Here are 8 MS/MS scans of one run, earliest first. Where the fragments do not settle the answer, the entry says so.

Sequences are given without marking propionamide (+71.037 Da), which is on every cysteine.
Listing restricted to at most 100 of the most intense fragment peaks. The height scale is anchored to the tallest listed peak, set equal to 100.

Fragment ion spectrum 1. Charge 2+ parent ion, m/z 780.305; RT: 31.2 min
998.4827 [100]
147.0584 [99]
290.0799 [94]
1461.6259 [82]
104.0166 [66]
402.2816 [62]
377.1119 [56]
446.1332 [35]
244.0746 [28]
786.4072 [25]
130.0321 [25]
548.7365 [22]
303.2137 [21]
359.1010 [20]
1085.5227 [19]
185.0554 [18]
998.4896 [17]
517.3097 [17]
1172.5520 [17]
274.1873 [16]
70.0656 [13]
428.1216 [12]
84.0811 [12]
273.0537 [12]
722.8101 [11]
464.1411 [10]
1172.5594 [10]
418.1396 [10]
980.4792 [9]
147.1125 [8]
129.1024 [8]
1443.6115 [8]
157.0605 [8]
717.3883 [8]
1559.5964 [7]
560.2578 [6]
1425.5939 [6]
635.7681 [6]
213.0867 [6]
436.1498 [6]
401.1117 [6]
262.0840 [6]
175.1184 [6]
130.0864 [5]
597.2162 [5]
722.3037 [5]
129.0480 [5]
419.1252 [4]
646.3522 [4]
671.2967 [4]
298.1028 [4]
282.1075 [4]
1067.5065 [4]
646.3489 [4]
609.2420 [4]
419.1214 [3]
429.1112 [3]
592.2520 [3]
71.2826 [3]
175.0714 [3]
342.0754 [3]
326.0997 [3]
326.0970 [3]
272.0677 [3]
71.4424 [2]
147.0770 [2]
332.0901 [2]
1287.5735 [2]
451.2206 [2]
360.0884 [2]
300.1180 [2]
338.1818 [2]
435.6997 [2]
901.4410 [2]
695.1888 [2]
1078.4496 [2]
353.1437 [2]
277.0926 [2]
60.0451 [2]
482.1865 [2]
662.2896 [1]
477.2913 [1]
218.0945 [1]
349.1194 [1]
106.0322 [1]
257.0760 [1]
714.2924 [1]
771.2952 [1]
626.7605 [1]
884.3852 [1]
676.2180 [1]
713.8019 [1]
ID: CDSSPDS[Phospho]AEDVRK (confidence 0.99)
Molecular formula: C57H95N18O29PS | Precursor neutral mass: 1558.595 Da
Ions assigned:
ion	m/z
a(1)+	147.0584
b(2)+	290.0799
y(3)+	402.2816
b(3)+	377.1119
b(4)-H2O+	446.1332
y(7)-H3PO4+	786.4072
y(9)++	548.7365
y(2)+	303.2137
b(3)-H2O+	359.1010
y(10)-H3PO4+	1085.5227
y(9)-H3PO4+	998.4896
y(4)+	517.3097
y(11)-H3PO4+	1172.5520
imm. P	70.0656
imm. K-NH3	84.0811
b(4)+	464.1411
y(1)+	147.1125
y(1)-H2O+	129.1024
SS-H2O internal	157.0605
y(6)+	717.3883
prec+	1559.5964
y(11)++	635.7681
PD internal	213.0867
a(4)+	436.1498
a(2)+	262.0840
y(1)-NH3+	130.0864
y(5)+	646.3522
SPD-H2O internal	282.1075
y(10)++	592.2520
SS internal	175.0714
b(2)-H2O+	272.0677
SS-CO internal	147.0770
y(12)-H3PO4+	1287.5735
y(8)-H3PO4++	451.2206
SPD internal	300.1180
y(8)-H3PO4+	901.4410
PDS[Phospho]AED internal	695.1888
y(9)-H2O+	1078.4496
imm. S	60.0451
a(3)+	349.1194
prec-H2O++	771.2952
y(11)-H2O++	626.7605
y(7)+	884.3852
b(6)+	676.2180

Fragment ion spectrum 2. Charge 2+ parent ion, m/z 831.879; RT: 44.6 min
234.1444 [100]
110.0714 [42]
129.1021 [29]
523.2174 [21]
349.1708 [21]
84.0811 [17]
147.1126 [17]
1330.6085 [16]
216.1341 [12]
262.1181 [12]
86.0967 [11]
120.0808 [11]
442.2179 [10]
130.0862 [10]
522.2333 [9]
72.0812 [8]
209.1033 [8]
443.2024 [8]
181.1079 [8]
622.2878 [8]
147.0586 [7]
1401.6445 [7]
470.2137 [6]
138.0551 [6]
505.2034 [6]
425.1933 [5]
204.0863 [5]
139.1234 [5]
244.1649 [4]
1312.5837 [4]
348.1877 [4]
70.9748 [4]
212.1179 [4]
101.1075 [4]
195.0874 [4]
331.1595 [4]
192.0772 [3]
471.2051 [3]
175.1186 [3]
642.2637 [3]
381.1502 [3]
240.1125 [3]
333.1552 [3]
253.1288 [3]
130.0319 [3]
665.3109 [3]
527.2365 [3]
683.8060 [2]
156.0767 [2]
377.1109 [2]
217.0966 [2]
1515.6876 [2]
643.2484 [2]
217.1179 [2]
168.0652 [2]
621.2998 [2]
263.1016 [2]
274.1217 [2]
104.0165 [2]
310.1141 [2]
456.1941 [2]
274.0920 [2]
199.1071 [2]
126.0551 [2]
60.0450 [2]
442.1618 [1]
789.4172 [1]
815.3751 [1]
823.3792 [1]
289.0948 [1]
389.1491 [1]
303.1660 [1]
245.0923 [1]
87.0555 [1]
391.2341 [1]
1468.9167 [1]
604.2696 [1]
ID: FNAHGDANTIVCN[Deamidated]SK (confidence 0.98)
Molecular formula: C69H107N21O25S | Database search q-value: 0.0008 | Protein: Galectin-1 (LGALS1, P09382) | Protein positions: 50-64 | Precursor neutral mass: 1661.743 Da
Ions assigned:
ion	m/z
y(2)+	234.1444
imm. H	110.0714
y(1)-H2O+	129.1021
y(4)+	523.2174
y(3)+	349.1708
imm. K-NH3	84.0811
y(1)+	147.1126
y(12)+	1330.6085
y(2)-H2O+	216.1341
b(2)+	262.1181
imm. L/I	86.0967
imm. F	120.0808
a(4)+	442.2179
y(1)-NH3+	130.0862
imm. V	72.0812
AH internal	209.1033
AH-CO internal	181.1079
y(5)+	622.2878
y(13)+	1401.6445
b(4)+	470.2137
y(4)-H2O+	505.2034
y(12)-H2O+	1312.5837
imm. K	101.1075
HG internal	195.0874
y(3)-H2O+	331.1595
b(6)+	642.2637
AHGD internal	381.1502
b(3)+	333.1552
b(5)+	527.2365
CN[Deamidated]S internal	377.1109
y(14)+	1515.6876
y(2)-NH3+	217.1179
VC internal	274.1217
HGD internal	310.1141
imm. S	60.0450
VCN[Deamidated] internal	389.1491
b(2)-NH3+	245.0923
imm. N	87.0555
y(5)-H2O+	604.2696

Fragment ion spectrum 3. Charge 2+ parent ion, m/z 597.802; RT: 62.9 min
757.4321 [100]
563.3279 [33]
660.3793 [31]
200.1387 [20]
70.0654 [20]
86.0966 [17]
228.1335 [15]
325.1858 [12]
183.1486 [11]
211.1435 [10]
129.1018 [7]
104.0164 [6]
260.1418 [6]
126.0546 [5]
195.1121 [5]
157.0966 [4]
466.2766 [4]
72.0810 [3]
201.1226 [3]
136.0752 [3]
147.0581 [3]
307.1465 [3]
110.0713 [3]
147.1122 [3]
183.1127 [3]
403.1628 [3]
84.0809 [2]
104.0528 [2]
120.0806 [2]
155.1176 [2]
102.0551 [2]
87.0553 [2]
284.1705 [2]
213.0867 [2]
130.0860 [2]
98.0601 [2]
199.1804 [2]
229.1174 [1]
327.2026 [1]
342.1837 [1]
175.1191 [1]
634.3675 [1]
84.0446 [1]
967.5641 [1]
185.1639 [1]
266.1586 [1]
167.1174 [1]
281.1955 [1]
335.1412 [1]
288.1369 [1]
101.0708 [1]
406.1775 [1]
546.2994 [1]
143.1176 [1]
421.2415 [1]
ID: unassigned
Precursor neutral mass: 1193.589 Da

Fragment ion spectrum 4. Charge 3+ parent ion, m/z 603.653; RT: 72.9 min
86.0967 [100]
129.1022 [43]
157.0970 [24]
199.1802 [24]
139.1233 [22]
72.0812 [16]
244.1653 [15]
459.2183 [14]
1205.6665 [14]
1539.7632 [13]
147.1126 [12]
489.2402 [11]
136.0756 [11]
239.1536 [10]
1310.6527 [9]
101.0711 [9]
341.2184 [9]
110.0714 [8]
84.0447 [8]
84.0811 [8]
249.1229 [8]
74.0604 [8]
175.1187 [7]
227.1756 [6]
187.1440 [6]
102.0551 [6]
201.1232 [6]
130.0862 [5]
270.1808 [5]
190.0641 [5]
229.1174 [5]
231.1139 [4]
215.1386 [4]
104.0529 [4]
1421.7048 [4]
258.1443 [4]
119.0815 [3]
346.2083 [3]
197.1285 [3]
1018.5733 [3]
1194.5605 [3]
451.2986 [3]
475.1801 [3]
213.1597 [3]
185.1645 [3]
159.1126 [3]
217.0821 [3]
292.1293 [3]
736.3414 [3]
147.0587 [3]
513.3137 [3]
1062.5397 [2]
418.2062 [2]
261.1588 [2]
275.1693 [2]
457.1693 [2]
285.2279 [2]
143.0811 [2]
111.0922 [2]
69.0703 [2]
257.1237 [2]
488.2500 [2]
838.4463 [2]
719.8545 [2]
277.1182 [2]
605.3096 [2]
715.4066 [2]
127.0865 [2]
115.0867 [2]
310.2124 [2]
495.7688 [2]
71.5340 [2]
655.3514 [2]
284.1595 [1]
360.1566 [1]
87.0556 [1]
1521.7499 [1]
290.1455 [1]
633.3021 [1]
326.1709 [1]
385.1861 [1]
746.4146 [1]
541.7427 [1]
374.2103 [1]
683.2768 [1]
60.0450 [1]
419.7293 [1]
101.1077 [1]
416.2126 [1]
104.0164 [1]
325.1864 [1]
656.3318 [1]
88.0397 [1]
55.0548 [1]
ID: [Carbamyl]-LITQTFSHHNQLAQK (confidence 0.90)
Molecular formula: C79H125N25O24 | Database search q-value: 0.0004 | Protein: Nuclear migration protein nudC (NUDC, Q9Y266) | Protein positions: 54-68 | Precursor neutral mass: 1807.937 Da
Ions assigned:
ion	m/z
imm. L/I	86.0967
a(1)+	129.1022
b(1)+	157.0970
y(13)+	1539.7632
y(1)+	147.1126
y(11)+	1310.6527
imm. Q	101.0711
imm. H	110.0714
imm. Q-NH3	84.0447
imm. K-NH3	84.0811
TF internal	249.1229
y(1)++	74.0604
IT-CO internal	187.1440
y(1)-NH3+	130.0862
b(2)+	270.1808
TF-H2O internal	231.1139
IT internal	215.1386
y(12)-NH3+	1421.7048
y(2)-NH3+	258.1443
y(3)+	346.2083
IT-H2O internal	197.1285
y(9)+	1062.5397
y(2)+	275.1693
y(7)+	838.4463
y(12)++	719.8545
y(10)++	605.3096
imm. N	87.0556
y(13)-H2O+	1521.7499
imm. S	60.0450
y(7)++	419.7293
imm. K	101.1077

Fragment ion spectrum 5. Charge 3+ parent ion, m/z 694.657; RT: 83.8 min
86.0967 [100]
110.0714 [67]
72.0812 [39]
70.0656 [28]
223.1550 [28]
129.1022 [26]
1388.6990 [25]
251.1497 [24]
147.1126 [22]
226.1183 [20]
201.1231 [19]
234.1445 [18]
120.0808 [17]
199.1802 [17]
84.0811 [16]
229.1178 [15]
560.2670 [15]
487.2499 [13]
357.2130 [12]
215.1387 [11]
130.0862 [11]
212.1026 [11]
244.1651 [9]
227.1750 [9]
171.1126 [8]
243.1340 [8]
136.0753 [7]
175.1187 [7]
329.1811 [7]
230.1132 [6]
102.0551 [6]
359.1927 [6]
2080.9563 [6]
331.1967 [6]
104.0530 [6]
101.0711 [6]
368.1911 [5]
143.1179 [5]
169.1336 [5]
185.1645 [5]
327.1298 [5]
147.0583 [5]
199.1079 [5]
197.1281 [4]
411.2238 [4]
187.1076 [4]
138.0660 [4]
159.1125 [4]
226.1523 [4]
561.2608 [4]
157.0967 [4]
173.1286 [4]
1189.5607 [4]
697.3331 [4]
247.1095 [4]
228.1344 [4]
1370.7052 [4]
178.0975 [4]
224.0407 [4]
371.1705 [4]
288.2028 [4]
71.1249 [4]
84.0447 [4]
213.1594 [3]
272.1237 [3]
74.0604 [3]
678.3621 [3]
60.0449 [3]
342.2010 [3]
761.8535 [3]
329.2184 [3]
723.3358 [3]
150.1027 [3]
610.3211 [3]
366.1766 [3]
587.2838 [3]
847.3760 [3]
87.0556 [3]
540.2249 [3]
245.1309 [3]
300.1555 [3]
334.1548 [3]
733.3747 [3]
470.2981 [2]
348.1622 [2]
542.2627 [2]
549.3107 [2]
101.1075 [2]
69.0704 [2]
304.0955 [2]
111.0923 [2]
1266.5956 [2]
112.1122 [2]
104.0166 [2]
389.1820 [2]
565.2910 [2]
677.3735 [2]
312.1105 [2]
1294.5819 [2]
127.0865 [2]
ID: HLN[Deamidated]EIDLFHCIDPNDSK (confidence 0.60)
Precursor neutral mass: 2080.949 Da
Ions assigned:
ion	m/z
imm. L/I	86.0967
imm. H	110.0714
imm. P	70.0656
a(2)+	223.1550
y(1)-H2O+	129.1022
b(2)+	251.1497
y(1)+	147.1126
LN[Deamidated]-CO internal	201.1231
y(2)+	234.1445
imm. F	120.0808
imm. K-NH3	84.0811
LN[Deamidated] internal	229.1178
y(5)+	560.2670
EI-CO internal	215.1387
y(1)-NH3+	130.0862
PN internal	212.1026
EI internal	243.1340
imm. E	102.0551
DPN internal	327.1298
imm. E-H2O	84.0447
y(5)-NH3++	272.1237
y(1)++	74.0604
imm. S	60.0449
IDL internal	342.2010
b(12)++	761.8535
b(6)+	723.3358
b(3)+	366.1766
imm. N	87.0556
HCID internal	540.2249
b(3)-H2O+	348.1622
imm. K	101.1075
a(10)+	1266.5956
HC internal	312.1105
b(10)+	1294.5819

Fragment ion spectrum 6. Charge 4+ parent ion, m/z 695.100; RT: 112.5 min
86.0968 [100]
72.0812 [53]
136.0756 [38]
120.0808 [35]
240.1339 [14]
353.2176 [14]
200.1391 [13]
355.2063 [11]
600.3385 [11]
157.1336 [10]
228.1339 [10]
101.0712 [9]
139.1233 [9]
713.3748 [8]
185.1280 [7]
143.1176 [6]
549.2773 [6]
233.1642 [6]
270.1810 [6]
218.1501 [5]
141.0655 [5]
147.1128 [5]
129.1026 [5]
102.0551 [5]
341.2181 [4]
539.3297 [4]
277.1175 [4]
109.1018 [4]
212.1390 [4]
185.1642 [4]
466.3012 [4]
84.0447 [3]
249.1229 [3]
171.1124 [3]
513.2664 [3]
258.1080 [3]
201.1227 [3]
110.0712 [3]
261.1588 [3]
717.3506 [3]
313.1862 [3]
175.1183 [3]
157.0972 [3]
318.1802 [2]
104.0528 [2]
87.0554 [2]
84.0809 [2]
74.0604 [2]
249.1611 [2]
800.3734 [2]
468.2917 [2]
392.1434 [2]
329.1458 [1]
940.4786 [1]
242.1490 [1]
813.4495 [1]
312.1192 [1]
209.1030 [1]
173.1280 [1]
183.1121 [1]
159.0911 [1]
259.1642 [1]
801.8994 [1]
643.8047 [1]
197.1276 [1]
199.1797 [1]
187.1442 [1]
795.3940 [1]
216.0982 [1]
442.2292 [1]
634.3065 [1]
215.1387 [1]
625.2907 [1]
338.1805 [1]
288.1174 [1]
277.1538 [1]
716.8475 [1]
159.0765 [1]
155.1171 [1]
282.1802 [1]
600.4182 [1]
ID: ALQEASEAYLVGLFEDTNLCAIHAK (confidence 0.99)
Molecular formula: C123H193N31O40S | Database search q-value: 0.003 | Precursor neutral mass: 2776.371 Da
Ions assigned:
ion	m/z
imm. L/I	86.0968
imm. V	72.0812
imm. Y	136.0756
imm. F	120.0808
y(2)-H2O+	200.1391
y(3)+	355.2063
a(2)+	157.1336
NL internal	228.1339
imm. Q	101.0712
y(6)+	713.3748
b(2)+	185.1280
GL-CO internal	143.1176
LF-CO internal	233.1642
LVG internal	270.1810
y(2)+	218.1501
AS-H2O internal	141.0655
y(1)+	147.1128
y(1)-H2O+	129.1026
imm. E	102.0551
y(5)+	539.3297
FE internal	277.1175
imm. E-H2O	84.0447
FE-CO internal	249.1229
GL internal	171.1124
b(5)+	513.2664
QE internal	258.1080
y(2)-NH3+	201.1227
imm. H	110.0712
LF internal	261.1588
b(3)+	313.1862
VG internal	157.0972
GLF internal	318.1802
imm. N	87.0554
imm. K-NH3	84.0809
y(1)++	74.0604
YL-CO internal	249.1611
b(8)+	800.3734
y(4)+	468.2917
FED internal	392.1434
QEA internal	329.1458
LQ internal	242.1490
HA internal	209.1030
y(14)++	801.8994
TN internal	216.0982
b(4)+	442.2292
y(11)-H2O++	634.3065
y(3)-NH3+	338.1805
EAS internal	288.1174
YL internal	277.1538
y(12)++	716.8475
AS internal	159.0765

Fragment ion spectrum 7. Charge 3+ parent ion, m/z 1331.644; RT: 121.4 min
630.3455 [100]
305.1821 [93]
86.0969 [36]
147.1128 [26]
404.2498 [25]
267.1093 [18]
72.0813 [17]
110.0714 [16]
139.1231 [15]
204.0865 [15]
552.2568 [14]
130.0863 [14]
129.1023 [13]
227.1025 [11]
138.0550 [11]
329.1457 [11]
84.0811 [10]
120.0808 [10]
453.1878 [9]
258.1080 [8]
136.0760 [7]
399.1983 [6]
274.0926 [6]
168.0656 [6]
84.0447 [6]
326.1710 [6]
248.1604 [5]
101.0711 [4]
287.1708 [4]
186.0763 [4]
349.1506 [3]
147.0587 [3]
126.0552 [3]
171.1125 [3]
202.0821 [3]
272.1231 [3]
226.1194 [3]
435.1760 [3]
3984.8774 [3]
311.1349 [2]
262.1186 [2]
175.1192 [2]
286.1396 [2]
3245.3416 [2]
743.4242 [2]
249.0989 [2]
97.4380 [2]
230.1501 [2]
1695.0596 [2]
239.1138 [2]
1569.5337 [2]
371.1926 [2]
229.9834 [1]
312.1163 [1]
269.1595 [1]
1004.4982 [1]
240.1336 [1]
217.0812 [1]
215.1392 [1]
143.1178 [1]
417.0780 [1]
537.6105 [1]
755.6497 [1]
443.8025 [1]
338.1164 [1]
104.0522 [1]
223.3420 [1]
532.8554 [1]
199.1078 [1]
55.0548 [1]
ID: HEWVTTEN[Deamidated]GIGTVGISNFAQEALGDVVYCSLPEVGTK (confidence 0.70) or HEWVTTENGIGTVGISN[Deamidated]FAQEALGDVVYCSLPEVGTK (confidence 0.15)
Protein: Glycine cleavage system H protein, mitochondrial (GCSH, P23434) | Protein positions: 57-93 | Precursor neutral mass: 3991.910 Da
Ions assigned, assuming the first:
ion	m/z
y(6)+	630.3455
y(3)+	305.1821
imm. L/I	86.0969
y(1)+	147.1128
y(4)+	404.2498
b(2)+	267.1093
imm. V	72.0813
imm. H	110.0714
b(4)+	552.2568
y(1)-NH3+	130.0863
y(1)-H2O+	129.1023
PE internal	227.1025
AQE internal	329.1457
imm. K-NH3	84.0811
imm. F	120.0808
b(3)+	453.1878
QE internal	258.1080
imm. Y	136.0760
imm. E-H2O	84.0447
PEV internal	326.1710
y(2)+	248.1604
imm. Q	101.0711
y(3)-H2O+	287.1708
SNF internal	349.1506
GI internal	171.1125
SN internal	202.0821
GDV internal	272.1231
b(3)-H2O+	435.1760
AQE-H2O internal	311.1349
NF internal	262.1186
N[Deamidated]GI internal	286.1396
y(7)+	743.4242
b(2)-H2O+	249.0989
y(2)-H2O+	230.1501
a(2)+	239.1138
EALG internal	371.1926
GI-CO internal	143.1178
YC internal	338.1164
PE-CO internal	199.1078

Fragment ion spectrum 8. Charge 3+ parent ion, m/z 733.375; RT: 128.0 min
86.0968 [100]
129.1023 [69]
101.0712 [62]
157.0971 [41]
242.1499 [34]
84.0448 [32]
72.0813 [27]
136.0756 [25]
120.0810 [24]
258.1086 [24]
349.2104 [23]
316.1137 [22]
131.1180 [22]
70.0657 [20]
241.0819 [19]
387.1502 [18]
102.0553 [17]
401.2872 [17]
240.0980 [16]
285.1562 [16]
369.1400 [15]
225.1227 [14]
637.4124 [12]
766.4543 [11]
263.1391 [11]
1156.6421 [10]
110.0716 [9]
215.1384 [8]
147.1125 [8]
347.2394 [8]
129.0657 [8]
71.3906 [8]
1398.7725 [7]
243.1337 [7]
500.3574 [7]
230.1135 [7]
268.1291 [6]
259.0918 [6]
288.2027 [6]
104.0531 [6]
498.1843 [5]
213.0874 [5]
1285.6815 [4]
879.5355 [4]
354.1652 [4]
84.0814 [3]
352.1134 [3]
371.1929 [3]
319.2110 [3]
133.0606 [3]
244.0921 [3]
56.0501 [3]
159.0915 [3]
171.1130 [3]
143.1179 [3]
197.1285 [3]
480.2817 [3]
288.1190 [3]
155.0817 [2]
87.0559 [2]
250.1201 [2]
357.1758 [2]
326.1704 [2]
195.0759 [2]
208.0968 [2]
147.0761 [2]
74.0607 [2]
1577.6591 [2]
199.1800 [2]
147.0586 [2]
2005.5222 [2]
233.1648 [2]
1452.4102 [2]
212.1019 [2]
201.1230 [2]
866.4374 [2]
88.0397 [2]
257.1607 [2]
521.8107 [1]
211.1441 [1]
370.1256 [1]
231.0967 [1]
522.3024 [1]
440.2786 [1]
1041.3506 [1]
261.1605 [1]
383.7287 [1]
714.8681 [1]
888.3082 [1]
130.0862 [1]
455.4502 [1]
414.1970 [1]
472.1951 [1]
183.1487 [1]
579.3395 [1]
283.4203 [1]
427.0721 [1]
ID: [Carbamyl]-LQEQEELENYIEHVLLR (confidence 0.80)
Precursor neutral mass: 2197.103 Da
Ions assigned:
ion	m/z
imm. L/I	86.0968
a(1)+	129.1023
imm. Q	101.0712
b(1)+	157.0971
imm. E-H2O	84.0448
imm. V	72.0813
imm. Y	136.0756
QE internal	258.1086
EE-H2O internal	241.0819
EQE internal	387.1502
imm. E	102.0553
y(3)+	401.2872
QE-H2O internal	240.0980
b(2)+	285.1562
EQE-H2O internal	369.1400
EL-H2O internal	225.1227
y(5)+	637.4124
y(6)+	766.4543
y(9)+	1156.6421
imm. H	110.0716
EL-CO internal	215.1384
y(11)+	1398.7725
EL internal	243.1337
y(4)+	500.3574
QE-CO internal	230.1135
b(2)-NH3+	268.1291
EE internal	259.0918
y(2)+	288.2027
y(10)+	1285.6815
y(7)+	879.5355
y(5)++	319.2110
EN internal	244.0921
imm. N	87.0559
LEN internal	357.1758
a(2)+	257.1607
y(8)++	521.8107
EE-CO internal	231.0967
y(7)++	440.2786
y(6)++	383.7287
b(3)+	414.1970

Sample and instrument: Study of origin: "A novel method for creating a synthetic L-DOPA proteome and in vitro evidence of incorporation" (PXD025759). The specimen is from Homo sapiens. Digested with trypsin. Instrument | Q Exactive.